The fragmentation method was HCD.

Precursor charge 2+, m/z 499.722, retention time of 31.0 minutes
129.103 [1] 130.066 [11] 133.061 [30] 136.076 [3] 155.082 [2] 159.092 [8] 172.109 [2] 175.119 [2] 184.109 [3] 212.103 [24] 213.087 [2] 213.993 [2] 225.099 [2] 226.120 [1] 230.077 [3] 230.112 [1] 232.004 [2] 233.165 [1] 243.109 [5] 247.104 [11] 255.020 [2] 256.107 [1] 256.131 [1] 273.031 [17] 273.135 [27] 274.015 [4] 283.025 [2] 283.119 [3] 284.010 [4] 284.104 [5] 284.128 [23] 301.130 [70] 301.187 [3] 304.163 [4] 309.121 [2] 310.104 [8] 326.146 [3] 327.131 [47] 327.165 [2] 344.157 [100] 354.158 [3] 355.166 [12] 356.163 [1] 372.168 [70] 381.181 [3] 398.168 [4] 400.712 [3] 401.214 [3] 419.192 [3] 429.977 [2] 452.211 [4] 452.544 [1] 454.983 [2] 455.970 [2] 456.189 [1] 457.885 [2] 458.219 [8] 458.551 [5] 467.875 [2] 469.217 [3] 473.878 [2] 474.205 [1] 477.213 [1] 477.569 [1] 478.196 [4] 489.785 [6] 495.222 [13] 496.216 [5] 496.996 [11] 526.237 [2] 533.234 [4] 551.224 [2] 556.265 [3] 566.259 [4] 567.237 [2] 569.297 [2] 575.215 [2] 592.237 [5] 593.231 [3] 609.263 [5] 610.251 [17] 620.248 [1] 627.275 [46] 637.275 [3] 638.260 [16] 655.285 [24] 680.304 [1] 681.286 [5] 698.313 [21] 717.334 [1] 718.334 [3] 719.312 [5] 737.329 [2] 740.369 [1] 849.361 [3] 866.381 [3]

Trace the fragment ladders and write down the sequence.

The 2+ precursor at m/z 499.722 corresponds to a neutral mass of 997.429 Da.

Series: y; read from: C-terminus; start: water plus a proton (19.018):
y1 133.061: +114.043 = N
y2 247.104: +114.043 = N
y3 344.157: +97.053 = P
y 627.275: +283.118 = a mass that would fit P + W
y 698.313: +71.038 = A
Going from the last y ion to the whole peptide (MH+): 300.12 = a mass that would fit H + Y, or N + W

b ladder, read from the N-terminal end, beginning with a proton (1.007):
b2 301.130: +300.123 = a mass that would fit H + Y, or N + W
b3 372.168: +71.038 = A
b4 469.217: +97.049 = P
b5 526.237: +57.020 = G
b6 655.285: +129.048 = E
b8 866.381: +211.096 = a mass that would fit N + P
The whole peptide (MH+ - H2O) lies 114.05 above the last b ion, matching N

Combined: [300.123]APGEPNN. These steps give only the mass of each gap.

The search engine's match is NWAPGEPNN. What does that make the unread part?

NW weighs 300.122, for the gap of 300.123.
Its calculated mass is 997.425 Da, and the precursor gives 997.429.

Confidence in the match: high, 99%
Labelled peaks: 133.061 = y1, 247.104 = y2, 344.157 = y3, 627.275 = y6, 698.313 = y7, 301.130 = b2, 372.168 = b3, 469.217 = b4, 526.237 = b5, 655.285 = b6, 866.381 = b8, 230.077 = y2-NH3, 326.146 = y3-H2O, 327.131 = y3-NH3, 609.263 = y6-H2O, 610.251 = y6-NH3, 680.304 = y7-H2O, 681.286 = y7-NH3, 283.119 = b2-H2O, 284.104 = b2-NH3, 354.158 = b3-H2O, 637.275 = b6-H2O, 638.260 = b6-NH3, 849.361 = b8-NH3, 273.135 = a2, 155.082 = int PG, 184.109 = int PN-CO, 212.103 = int PN, 226.120 = int APG, 398.168 = int GEPN, 495.222 = int PGEPN, 159.092 = imm W